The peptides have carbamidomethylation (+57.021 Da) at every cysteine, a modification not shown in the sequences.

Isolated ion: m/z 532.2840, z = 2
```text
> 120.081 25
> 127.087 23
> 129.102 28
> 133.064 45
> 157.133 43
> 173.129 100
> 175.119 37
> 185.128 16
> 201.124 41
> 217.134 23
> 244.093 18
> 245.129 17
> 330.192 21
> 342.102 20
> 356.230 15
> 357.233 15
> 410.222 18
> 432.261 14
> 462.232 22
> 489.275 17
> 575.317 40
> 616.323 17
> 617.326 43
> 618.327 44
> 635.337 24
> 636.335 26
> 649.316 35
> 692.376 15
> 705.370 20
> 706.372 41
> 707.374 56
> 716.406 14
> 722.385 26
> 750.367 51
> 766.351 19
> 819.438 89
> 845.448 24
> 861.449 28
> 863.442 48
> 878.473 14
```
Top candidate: SLLTSGATDAK
Confidence: 90%
PTMs: none | Theoretical neutral mass: 1062.5557 Da | Mass error: -2.1 ppm | Matched intensity: 27% | Bond coverage: 3 of 10 | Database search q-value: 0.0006 | Measured neutral mass: 1062.553 Da
Fragment assignments: y7 = 649.316, y8 = 750.367, y9 = 863.442, b2 = 201.124, y1-H2O = 129.102, y9-H2O = 845.448, a2 = 173.129

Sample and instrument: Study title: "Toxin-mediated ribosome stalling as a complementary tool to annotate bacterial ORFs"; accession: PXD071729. The sample was sourced from Mycobacterium tuberculosis H37Rv. Peptides were produced with trypsin as the protease. The data come from Orbitrap Eclipse.